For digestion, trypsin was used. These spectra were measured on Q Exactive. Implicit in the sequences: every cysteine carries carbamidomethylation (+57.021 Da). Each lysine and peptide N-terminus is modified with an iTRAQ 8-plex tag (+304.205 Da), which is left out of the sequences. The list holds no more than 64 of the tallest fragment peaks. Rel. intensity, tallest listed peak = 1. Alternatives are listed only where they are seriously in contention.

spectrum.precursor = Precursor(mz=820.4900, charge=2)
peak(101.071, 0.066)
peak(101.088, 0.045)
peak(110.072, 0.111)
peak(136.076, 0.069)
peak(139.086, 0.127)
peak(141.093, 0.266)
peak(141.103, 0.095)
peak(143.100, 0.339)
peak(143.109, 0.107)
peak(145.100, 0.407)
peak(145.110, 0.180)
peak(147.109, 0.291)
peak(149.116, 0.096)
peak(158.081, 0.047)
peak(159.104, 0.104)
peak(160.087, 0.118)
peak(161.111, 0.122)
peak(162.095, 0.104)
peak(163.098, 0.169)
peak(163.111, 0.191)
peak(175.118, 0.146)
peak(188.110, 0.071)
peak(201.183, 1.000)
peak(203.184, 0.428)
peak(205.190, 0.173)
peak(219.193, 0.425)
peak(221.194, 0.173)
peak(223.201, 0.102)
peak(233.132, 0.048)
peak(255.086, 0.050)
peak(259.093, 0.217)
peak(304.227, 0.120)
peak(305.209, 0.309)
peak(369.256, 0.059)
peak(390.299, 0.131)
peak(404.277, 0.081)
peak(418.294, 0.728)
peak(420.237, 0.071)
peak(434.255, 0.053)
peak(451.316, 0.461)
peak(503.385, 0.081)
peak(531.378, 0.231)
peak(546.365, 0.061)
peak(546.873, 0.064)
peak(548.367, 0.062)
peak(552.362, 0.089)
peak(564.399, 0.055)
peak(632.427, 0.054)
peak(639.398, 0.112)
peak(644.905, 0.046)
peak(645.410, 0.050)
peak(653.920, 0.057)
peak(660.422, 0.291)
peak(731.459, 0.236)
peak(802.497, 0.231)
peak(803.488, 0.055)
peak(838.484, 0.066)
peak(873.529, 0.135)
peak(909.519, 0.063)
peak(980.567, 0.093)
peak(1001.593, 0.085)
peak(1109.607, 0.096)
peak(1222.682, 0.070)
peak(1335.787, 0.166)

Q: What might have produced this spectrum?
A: LLEAAAQSTK [99%]

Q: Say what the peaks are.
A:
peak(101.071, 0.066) immonium Q
peak(101.088, 0.045) n/a
peak(110.072, 0.111) n/a
peak(136.076, 0.069) n/a
peak(139.086, 0.127) n/a
peak(141.093, 0.266) n/a
peak(141.103, 0.095) n/a
peak(143.100, 0.339) n/a
peak(143.109, 0.107) n/a
peak(145.100, 0.407) n/a
peak(145.110, 0.180) n/a
peak(147.109, 0.291) n/a
peak(149.116, 0.096) n/a
peak(158.081, 0.047) n/a
peak(159.104, 0.104) n/a
peak(160.087, 0.118) n/a
peak(161.111, 0.122) n/a
peak(162.095, 0.104) n/a
peak(163.098, 0.169) n/a
peak(163.111, 0.191) n/a
peak(175.118, 0.146) n/a
peak(188.110, 0.071) n/a
peak(201.183, 1.000) n/a
peak(203.184, 0.428) n/a
peak(205.190, 0.173) n/a
peak(219.193, 0.425) n/a
peak(221.194, 0.173) n/a
peak(223.201, 0.102) n/a
peak(233.132, 0.048) n/a
peak(255.086, 0.050) n/a
peak(259.093, 0.217) n/a
peak(304.227, 0.120) n/a
peak(305.209, 0.309) intact tag
peak(369.256, 0.059) n/a
peak(390.299, 0.131) a1
peak(404.277, 0.081) n/a
peak(418.294, 0.728) b1
peak(420.237, 0.071) n/a
peak(434.255, 0.053) n/a
peak(451.316, 0.461) y1
peak(503.385, 0.081) a2
peak(531.378, 0.231) b2
peak(546.365, 0.061) n/a
peak(546.873, 0.064) n/a
peak(548.367, 0.062) n/a
peak(552.362, 0.089) y2
peak(564.399, 0.055) n/a
peak(632.427, 0.054) a3
peak(639.398, 0.112) y3
peak(644.905, 0.046) n/a
peak(645.410, 0.050) n/a
peak(653.920, 0.057) n/a
peak(660.422, 0.291) b3
peak(731.459, 0.236) b4
peak(802.497, 0.231) b5
peak(803.488, 0.055) n/a
peak(838.484, 0.066) y5
peak(873.529, 0.135) b6
peak(909.519, 0.063) y6
peak(980.567, 0.093) y7
peak(1001.593, 0.085) b7
peak(1109.607, 0.096) y8
peak(1222.682, 0.070) y9
peak(1335.787, 0.166) n/a

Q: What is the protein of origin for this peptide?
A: Plectin (PLEC, Q15149), residues 4600 to 4609.

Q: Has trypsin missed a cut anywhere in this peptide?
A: No site was missed.

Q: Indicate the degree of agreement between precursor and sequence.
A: Theoretical m/z 820.4956; mass error -6.8 ppm.